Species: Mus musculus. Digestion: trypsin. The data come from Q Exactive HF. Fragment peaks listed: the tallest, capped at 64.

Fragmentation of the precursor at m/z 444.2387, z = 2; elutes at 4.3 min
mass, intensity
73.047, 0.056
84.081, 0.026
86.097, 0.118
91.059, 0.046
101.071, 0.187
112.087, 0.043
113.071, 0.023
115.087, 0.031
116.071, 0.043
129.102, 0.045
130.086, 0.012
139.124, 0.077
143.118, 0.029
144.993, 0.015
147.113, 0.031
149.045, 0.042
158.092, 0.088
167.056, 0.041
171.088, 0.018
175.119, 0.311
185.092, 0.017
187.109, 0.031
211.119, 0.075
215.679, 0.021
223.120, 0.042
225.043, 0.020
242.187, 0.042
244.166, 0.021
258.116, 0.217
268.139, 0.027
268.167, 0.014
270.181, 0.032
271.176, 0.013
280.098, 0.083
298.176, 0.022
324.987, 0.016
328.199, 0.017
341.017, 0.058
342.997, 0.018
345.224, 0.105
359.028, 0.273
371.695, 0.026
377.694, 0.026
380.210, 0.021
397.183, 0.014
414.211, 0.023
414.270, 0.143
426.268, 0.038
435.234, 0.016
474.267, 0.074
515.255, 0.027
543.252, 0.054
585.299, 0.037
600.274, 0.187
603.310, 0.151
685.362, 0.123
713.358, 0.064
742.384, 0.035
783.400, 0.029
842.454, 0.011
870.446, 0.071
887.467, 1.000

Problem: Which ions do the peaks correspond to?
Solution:
m/z 175.119: y1
m/z 345.224: y3
m/z 474.267: y4
m/z 603.310: y5
m/z 380.210: y6++
m/z 414.211: b3
m/z 543.252: b4
m/z 600.274: b5
m/z 713.358: b6
m/z 158.092: y1-NH3
m/z 271.176: y2-NH3
m/z 328.199: y3-NH3
m/z 585.299: y5-H2O
m/z 742.384: y6-NH3
m/z 371.695: y6-NH3++
m/z 268.139: b2-NH3
m/z 397.183: b3-NH3
m/z 101.071: a1
m/z 515.255: a4
m/z 685.362: a6
m/z 435.234: p-H2O++
m/z 887.467: p
m/z 86.097: imm L/I
m/z 112.087: imm R-NH3

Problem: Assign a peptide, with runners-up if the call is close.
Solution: [+57.0215]-AREEGIR, highly likely, 85%

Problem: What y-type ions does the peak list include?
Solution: y1, y3, y4, y5 and y6.